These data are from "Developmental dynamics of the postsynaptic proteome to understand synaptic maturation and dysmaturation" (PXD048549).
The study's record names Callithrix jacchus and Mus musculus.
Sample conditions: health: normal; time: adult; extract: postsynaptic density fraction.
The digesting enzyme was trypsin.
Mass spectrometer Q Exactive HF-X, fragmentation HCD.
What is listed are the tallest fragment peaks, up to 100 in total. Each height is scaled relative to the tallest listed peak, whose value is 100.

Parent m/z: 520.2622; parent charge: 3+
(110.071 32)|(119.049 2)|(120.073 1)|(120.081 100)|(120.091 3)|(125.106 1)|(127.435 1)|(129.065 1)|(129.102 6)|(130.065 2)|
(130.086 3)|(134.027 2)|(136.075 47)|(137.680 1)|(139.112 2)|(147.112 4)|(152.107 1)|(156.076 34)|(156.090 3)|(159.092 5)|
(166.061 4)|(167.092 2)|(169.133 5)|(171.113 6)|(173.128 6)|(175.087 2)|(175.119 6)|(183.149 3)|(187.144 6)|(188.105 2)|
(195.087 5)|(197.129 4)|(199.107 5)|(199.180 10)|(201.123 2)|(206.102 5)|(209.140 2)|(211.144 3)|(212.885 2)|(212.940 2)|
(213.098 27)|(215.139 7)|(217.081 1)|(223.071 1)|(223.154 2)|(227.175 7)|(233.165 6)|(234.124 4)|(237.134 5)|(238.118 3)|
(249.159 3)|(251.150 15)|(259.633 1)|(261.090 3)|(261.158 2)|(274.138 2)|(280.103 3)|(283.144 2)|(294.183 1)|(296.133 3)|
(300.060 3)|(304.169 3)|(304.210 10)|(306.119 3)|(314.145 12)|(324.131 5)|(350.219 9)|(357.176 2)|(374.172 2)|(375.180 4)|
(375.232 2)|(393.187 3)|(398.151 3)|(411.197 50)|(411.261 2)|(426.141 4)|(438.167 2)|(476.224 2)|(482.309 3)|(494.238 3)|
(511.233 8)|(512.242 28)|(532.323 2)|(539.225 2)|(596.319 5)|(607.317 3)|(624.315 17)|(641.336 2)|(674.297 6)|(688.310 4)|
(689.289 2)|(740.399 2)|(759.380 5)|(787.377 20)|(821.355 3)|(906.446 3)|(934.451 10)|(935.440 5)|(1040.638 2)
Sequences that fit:
* IHVC[+58.0055]LYFITPTGH (99%)
Formula: C73H107N17O19S; Calculated mass: 1557.7650 Da; Error: -0.1 ppm; Matched intensity: 73%; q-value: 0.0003; Termini: one end was not made by the enzyme; Residues the ladder does not order: I1-H2
Labelled peaks:
- 110.071: H immonium
- 120.081: F immonium
- 136.075: Y immonium
- 156.076: y_1
- 171.113: int TP-CO
- 187.144: int IT-CO
- 195.087: y_2-H2O
- 197.129: int IT-H2O
- 199.107: int TP
- 206.102: y_4²⁺
- 209.140: int HV-CO
- 213.098: y_2
- 215.139: int IT
- 223.154: a_2
- 233.165: int FI-CO
- 237.134: int HV
- 251.150: b_2
- 261.090: int VC[+58.0055]
- 261.158: int FI
- 296.133: y_3-H2O
- 314.145: y_3
- 350.219: b_3
- 357.176: int TPTG
- 374.172: int VC[+58.0055]L
- 393.187: y_4-H2O
- 398.151: int HVC[+58.0055]
- 411.197: y_4
- 438.167: int C[+58.0055]LY
- 494.238: y_5-H2O
- 511.233: b_4
- 512.242: y_5
- 596.319: a_5
- 607.317: y_6-H2O
- 624.315: b_5
- 759.380: a_6
- 787.377: b_6
- 906.446: a_7
- 934.451: b_7